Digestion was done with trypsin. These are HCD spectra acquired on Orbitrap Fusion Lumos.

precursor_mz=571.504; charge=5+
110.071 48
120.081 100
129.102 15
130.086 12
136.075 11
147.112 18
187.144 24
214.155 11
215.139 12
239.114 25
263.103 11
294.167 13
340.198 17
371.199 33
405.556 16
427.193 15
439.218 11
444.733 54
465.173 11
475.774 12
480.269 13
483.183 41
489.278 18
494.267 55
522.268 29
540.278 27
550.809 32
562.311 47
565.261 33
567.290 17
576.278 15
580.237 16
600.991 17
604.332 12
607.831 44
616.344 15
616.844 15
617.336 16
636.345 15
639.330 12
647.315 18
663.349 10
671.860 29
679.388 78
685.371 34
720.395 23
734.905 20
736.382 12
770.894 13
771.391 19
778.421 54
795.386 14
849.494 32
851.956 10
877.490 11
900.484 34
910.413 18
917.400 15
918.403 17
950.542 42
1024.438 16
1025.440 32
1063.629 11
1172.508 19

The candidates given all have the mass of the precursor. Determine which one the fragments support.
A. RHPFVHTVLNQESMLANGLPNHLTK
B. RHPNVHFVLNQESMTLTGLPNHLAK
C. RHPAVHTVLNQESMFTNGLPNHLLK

B

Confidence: 99%
Matched peaks:
147.112,y1
679.388,y6
340.198,y6(2+)
849.494,y8
950.542,y9
475.774,y9(2+)
1063.629,y10
294.167,b2
604.332,b5
371.199,b6(2+)
444.733,b7(2+)
494.267,b8(2+)
550.809,b9(2+)
607.831,b10(2+)
405.556,b10(3+)
671.860,b11(2+)
736.382,b12(2+)
129.102,y1-H2O
130.086,y1-NH3
663.349,b11-NH3(2+)
770.894,b13-H2O(2+)
771.391,b13-NH3(2+)
187.144,internal TL-CO
215.139,internal TL
110.071,Imm-H
120.081,Imm-F